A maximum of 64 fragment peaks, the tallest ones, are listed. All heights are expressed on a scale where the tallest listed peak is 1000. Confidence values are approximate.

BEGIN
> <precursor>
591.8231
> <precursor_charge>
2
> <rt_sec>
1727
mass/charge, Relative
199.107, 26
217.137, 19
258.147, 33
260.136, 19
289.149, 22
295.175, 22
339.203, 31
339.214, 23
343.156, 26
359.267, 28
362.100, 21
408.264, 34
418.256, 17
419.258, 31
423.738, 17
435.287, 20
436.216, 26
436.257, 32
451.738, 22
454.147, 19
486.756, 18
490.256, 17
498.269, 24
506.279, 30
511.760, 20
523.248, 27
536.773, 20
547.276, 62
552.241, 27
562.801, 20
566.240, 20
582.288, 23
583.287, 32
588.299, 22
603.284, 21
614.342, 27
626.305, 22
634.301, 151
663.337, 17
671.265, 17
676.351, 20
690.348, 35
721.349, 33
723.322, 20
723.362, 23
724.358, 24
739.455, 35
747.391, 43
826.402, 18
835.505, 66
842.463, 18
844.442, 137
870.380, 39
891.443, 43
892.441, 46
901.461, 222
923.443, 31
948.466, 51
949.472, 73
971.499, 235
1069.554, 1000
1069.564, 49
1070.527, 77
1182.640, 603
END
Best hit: IPAGPLSEAAEK
Match confidence: almost certain, 99%
Alternatives: n/a
Modifications: none
Elemental formula: C52H87N13O18
Theoretical neutral mass: 1181.6292 Da
Explained intensity: 58%
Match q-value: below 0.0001
From protein: ATP-dependent DNA helicase recG (recG, A0A0H3C9J8)
Location: 250-261
Interpreted peaks: 258.15 y2-18; 339.20 b4; 408.26 a5; 436.26 b5; 486.76 y10(2+); 547.28 y5; 634.30 y6; 747.39 y7; 844.44 y8; 901.46 y9; 1069.55 y11; 1182.64 p

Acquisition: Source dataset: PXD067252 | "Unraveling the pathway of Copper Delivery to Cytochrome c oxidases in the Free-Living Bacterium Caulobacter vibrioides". Sample species: Caulobacter vibrioides NA1000. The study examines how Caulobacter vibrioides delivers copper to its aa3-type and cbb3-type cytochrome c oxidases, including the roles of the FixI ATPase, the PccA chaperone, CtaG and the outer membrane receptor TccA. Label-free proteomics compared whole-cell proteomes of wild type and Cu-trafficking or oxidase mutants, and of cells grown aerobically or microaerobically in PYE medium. Sample conditions: strain: NA1000; material: whole cells. Proteolysis was carried out with trypsin. Instrument of acquisition: timsTOF Pro.